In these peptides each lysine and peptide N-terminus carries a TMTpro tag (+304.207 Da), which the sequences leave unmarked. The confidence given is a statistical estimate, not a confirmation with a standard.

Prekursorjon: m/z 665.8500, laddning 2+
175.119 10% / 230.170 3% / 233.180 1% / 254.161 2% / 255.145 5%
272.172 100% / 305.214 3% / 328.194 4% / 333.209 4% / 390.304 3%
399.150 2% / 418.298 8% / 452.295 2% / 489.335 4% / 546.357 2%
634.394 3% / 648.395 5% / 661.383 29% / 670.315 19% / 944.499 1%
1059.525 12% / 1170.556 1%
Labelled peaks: y1 (175.119), y2-H2O (254.161), y2-NH3 (255.145), y2 (272.172), tag ion (305.214), a1 (390.304), DPGE internal (399.150), b1 (418.298), b2 (489.335), b3 (546.357), b4 (661.383), y6 (670.315), b7 (944.499), b8 (1059.525)
Rank 1: LAGDPGEDPR (confidence 0.99)
Elemental formula: C50[13C]7H92N14[15N]2O20
Calculated monoisotopic mass: 1329.6849 Da
Intensity explained: 90%
From protein: Chronophin (Pdxp, P60487)
Observed mass: 1329.685 Da

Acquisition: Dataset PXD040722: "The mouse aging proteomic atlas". organism=Mus musculus. Recorded for this sample: strain: C57BL/6J; genotype: wild type; mixed in run: ages 6, 15, 24 and 30 months. The peptides come from proteins digested with trypsin. Measured on Orbitrap Fusion Lumos.